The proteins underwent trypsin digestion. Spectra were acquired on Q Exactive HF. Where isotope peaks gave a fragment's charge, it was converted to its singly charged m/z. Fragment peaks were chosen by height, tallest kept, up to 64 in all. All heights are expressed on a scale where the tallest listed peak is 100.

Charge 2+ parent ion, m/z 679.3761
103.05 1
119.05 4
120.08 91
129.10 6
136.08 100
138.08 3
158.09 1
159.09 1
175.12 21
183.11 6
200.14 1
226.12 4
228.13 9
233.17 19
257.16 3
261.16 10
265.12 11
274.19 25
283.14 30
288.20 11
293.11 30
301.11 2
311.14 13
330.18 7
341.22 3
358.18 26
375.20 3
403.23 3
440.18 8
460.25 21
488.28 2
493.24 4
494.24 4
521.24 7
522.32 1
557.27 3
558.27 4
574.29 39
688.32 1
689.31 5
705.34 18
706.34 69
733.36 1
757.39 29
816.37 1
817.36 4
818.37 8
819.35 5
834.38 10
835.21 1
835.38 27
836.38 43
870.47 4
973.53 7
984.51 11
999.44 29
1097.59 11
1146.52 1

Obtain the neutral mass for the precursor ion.
1356.738 Da, which is the difference m/z − 1.00728 multiplied by 2.

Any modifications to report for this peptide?
None to report.

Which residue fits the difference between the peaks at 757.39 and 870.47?
Gap of 113.08 observed, consistent with residue mass 113.08 for leucine or isoleucine (L/I).

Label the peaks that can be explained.
175.12 y1, 288.20 y2, 403.23 y3, 757.39 y6, 870.47 y7, 984.51 y8, 1097.59 y9, 261.16 b2, 488.28 b4, 158.09 y1-NH3, 233.17 a2, 341.22 internal IIN, 120.08 F immonium

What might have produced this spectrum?
FIINLPQEDLR (confidence 99%)

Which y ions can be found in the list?
y1, y2, y3, y6, y7, y8 and y9.

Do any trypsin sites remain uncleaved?
Missed cleavages: none.